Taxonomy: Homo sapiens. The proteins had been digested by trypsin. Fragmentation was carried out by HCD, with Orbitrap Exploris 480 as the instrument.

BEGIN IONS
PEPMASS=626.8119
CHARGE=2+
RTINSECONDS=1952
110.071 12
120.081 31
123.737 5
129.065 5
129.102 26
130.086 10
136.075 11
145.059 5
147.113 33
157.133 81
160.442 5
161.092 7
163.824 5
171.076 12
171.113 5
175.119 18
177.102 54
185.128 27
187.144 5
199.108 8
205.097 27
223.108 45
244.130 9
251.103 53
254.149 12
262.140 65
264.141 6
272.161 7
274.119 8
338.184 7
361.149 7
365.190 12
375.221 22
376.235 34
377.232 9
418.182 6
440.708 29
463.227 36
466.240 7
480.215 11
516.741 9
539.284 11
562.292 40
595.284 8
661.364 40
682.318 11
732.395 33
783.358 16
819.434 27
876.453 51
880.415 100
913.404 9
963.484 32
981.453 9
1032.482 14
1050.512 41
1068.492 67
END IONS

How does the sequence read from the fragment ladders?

The neutral mass is 1251.609 Da for the 2+ precursor at m/z 626.8119.

From a start of water plus a proton (19.018), the y ions read from the C-terminal end:
y1 175.119: +156.101 = R
y2 338.184: +163.065 = Y
y3 466.240: +128.056 = Q
y4 595.284: +129.044 = E
y5 682.318: +87.034 = S
y6 783.358: +101.040 = T
y7 880.415: +97.057 = P
y8 981.453: +101.038 = T
y9 1068.492: +87.039 = S
Taking the last y ion from MH+ leaves 184.12 = possibly A + L/I

The b series is read from the N-terminus and starts from a proton (1.007):
b2 185.128: +184.121 = possibly A + L/I
b3 272.161: +87.033 = S

From these steps alone: <gap 184.121>STPTSEQYR.

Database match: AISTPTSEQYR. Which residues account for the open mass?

AI accounts for the 184.121 gap (calc. 184.121).
Total: 1251.610 Da calculated, 1251.609 Da from the precursor.

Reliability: high, 99%
Assignments: 880.415 [y7]; 157.133 [a2]; 1068.492 [y9]; 440.708 [y7++]; 185.128 [b2]; 175.119 [y1]; 783.358 [y6]; 254.149 [b3-H2O]; 682.318 [y5]; 136.075 [immonium Y]; 981.453 [y8]; 595.284 [y4]; 338.184 [y2]; 272.161 [b3]; 466.240 [y3]